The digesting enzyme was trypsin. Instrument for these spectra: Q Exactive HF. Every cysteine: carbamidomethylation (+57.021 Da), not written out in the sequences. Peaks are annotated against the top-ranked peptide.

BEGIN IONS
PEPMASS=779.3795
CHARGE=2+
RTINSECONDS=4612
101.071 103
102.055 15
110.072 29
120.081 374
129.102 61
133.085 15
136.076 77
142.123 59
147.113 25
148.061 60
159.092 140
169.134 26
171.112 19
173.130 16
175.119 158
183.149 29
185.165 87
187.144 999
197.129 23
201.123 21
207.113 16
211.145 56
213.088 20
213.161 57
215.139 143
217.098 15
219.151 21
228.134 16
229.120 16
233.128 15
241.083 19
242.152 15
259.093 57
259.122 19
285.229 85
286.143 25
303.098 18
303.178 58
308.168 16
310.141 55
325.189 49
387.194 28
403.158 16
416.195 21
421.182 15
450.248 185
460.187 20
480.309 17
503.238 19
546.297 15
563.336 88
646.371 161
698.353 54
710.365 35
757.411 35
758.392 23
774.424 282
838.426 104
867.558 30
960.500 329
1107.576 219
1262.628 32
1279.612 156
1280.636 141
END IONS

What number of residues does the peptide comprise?
The peptide is 12 residues long.

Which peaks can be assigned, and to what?
| m/z | ion |
|---|---|
| 101.071 | Q immonium |
| 120.081 | F immonium |
| 159.092 | W immonium |
| 171.112 | int IG |
| 175.119 | y1 |
| 187.144 | a2 |
| 197.129 | b2-H2O |
| 215.139 | b2 |
| 303.178 | y2 |
| 450.248 | y3 |
| 563.336 | y4 |
| 646.371 | y5-CH4SO |
| 710.365 | y5 |
| 774.424 | y6-CH4SO |
| 838.426 | y6 |
| 1107.576 | y8-CH4SO |

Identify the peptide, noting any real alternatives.
TIGDFWQM[+15.9949]IFQR
Estimated confidence: 99%

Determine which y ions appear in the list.
y1, y2, y3, y4, y5 and y6.